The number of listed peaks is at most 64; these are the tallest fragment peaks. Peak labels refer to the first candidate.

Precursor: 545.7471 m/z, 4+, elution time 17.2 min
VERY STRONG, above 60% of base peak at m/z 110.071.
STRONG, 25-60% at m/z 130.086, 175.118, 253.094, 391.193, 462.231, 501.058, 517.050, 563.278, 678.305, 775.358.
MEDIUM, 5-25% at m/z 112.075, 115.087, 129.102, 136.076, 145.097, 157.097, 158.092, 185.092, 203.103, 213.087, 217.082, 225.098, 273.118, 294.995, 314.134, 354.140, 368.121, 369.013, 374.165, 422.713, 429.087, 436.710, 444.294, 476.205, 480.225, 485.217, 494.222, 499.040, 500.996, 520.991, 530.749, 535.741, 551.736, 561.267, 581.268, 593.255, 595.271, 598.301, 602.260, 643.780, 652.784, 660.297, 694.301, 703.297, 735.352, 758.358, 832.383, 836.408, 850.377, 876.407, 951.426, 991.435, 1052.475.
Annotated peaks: 110.071 = Imm-H; 158.092 = y1-17; 175.118 = y1; 185.092 = b2-18; 203.103 = b2; 213.087 = internal PD; 217.082 = internal TD; 225.098 = internal HD-28; 253.094 = internal HD; 273.118 = y2-17; 314.134 = internal DTP; 354.140 = internal HDT; 368.121 = internal DHD; 374.165 = y3-17; 391.193 = y3; 462.231 = y4; 561.267 = b5; 563.278 = y5; 595.271 = b11^2; 643.780 = b12-18^2; 652.784 = b12^2; 660.297 = y6-18; 678.305 = y6; 694.301 = b13-18^2; 775.358 = y7; 876.407 = y8; 991.435 = y9; 1052.475 = b10
Suggested sequence: TTDSRPAAHDHDTPDTATDR (prob. 99%)
Modified residues: none | Elemental formula: C86H134N30O37 | Monoisotopic mass: 2178.9526 Da | Bonds covered: 11 of 19 | Residues whose order the peaks leave open: D3-R5, P6-D10, T18-D19

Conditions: The sample was obtained from Haloferax volcanii. Conditions of this sample: material: cytoplasmic extract, nickel affinity eluate; extract: His6-tag co-affinity isolation, tryptic digest. Cleavage enzyme: trypsin. Acquisition: HCD on LTQ Orbitrap Velos.